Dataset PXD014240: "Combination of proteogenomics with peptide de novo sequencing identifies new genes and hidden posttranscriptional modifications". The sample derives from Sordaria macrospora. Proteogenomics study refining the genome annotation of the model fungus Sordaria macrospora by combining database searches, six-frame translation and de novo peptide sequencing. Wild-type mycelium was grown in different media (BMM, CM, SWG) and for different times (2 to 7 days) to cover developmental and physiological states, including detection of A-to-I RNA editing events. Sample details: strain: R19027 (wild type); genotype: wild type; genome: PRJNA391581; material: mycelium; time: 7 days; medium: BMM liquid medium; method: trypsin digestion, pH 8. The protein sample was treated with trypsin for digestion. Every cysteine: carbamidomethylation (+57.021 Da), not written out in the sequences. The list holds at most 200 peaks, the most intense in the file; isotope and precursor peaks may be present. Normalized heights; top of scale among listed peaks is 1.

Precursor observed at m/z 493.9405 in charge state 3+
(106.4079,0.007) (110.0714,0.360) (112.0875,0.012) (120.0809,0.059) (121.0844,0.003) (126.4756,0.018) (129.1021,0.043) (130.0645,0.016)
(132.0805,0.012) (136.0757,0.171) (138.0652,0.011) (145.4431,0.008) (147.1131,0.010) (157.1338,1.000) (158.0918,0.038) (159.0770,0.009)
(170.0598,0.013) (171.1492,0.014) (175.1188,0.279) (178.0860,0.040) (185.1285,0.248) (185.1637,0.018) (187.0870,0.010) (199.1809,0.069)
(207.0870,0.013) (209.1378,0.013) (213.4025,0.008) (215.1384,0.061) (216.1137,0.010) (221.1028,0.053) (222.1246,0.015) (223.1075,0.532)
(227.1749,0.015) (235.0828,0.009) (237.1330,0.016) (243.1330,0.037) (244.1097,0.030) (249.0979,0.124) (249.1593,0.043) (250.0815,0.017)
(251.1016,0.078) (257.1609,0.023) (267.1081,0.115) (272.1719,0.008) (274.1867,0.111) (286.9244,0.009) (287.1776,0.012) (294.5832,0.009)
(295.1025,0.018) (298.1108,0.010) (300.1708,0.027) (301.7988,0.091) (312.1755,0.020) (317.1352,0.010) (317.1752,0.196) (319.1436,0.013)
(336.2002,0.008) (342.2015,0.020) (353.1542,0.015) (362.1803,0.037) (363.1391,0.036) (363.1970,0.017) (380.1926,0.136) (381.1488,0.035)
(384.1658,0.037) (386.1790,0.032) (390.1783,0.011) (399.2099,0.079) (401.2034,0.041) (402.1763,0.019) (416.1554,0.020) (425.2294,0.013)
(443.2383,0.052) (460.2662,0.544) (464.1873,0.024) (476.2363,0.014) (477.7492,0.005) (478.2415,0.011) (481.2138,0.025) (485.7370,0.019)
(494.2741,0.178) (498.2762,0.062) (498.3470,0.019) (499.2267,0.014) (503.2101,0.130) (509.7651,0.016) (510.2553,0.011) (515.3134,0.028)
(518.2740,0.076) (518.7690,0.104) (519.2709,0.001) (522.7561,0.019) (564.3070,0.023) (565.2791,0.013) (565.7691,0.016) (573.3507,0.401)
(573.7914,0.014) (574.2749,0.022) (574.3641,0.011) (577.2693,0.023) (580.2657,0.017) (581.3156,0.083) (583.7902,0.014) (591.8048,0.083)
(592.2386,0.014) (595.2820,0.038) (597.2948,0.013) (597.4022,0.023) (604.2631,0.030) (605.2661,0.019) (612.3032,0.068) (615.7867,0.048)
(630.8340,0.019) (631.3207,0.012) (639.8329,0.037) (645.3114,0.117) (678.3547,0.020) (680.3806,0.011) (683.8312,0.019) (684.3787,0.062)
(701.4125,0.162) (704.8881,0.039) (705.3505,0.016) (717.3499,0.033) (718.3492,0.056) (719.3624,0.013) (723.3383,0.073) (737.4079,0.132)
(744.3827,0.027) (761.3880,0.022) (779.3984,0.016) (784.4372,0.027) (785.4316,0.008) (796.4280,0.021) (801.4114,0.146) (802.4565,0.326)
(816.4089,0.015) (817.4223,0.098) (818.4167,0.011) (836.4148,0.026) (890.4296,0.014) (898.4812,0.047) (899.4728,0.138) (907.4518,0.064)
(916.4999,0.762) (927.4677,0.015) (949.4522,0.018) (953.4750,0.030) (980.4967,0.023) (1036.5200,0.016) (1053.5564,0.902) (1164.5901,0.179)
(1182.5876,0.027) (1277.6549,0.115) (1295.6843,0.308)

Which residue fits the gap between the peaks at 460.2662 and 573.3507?
Peak-to-peak difference 113.0845; matches leucine or isoleucine (L/I), residue mass 113.0841.

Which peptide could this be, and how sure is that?
ALIEHNTQIWVR
ID confidence: secure

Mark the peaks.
{"110.07": "immonium H", "112.09": "immonium R-NH3", "157.13": "a2", "158.09": "y1-NH3", "175.12": "y1", "185.13": "b2", "199.18": "internal-LI-CO", "215.14": "internal-IE-CO", "222.12": "y3-NH3^2", "227.17": "internal-LI", "243.13": "internal-IE", "249.10": "internal-EH-H2O", "257.16": "y2-NH3", "267.11": "internal-EH", "274.19": "y2", "287.18": "y4^2", "300.17": "internal-IW", "353.15": "internal-HNT", "362.18": "internal-IEH-H2O", "363.14": "internal-EHN-H2O", "380.19": "internal-IEH", "381.15": "internal-EHN", "443.24": "y3-NH3", "460.27": "y3", "481.21": "internal-HNTQ", "518.27": "y8-H2O^2", "518.77": "y8-NH3^2", "519.27": "y8-NH3^2 isotope", "573.35": "y4", "591.80": "y9^2", "639.83": "y10-NH3^2", "678.35": "b6", "684.38": "y5-NH3", "701.41": "y5", "704.89": "y11^2", "761.39": "b7-H2O", "779.40": "b7", "802.46": "y6", "890.43": "b8-NH3", "898.48": "y7-H2O", "899.47": "y7-NH3", "916.50": "y7", "1053.56": "y8", "1164.59": "y9-H2O", "1295.68": "y10"}